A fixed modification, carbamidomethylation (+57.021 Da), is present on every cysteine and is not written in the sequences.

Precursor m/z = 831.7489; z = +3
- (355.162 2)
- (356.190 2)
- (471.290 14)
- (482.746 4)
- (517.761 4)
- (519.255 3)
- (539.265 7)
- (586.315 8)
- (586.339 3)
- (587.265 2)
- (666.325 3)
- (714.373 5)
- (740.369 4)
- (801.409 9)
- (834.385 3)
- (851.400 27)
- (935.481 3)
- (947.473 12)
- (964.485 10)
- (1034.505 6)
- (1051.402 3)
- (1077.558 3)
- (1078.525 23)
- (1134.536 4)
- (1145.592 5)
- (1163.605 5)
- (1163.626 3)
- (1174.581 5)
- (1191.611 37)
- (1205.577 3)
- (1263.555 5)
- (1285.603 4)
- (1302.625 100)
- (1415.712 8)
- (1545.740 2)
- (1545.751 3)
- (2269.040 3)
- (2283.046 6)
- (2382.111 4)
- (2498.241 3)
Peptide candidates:
1. KFQDFGQINIPAGEFSQDPNIK | almost certain, 99%
Modifications: none; Molecular formula: C113H169N29O35; Monoisotopic mass: 2492.2336 Da; Matched intensity: 79%; Measured neutral mass: 2492.225 Da
Peaks accounted for:
y12	1302.625
b10	1191.611
b7	851.400
b9	1078.525
y4	471.290
b8	964.485
y7	801.409
y5	586.315
y13	1415.712
y9++	539.265
b10-NH3	1174.581
y6	714.373
y10	1134.536
y12-NH3	1285.603
b8++	482.746
b4	519.255
y11	1205.577
b5	666.325
b14	1545.751
int(PAGE)	355.162
int(QIN)	356.190

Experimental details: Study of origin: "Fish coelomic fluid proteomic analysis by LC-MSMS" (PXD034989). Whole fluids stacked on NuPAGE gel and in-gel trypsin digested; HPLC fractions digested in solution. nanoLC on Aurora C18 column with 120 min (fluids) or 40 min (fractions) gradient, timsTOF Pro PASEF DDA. Protein cleavage by trypsin. The data come from timsTOF Pro.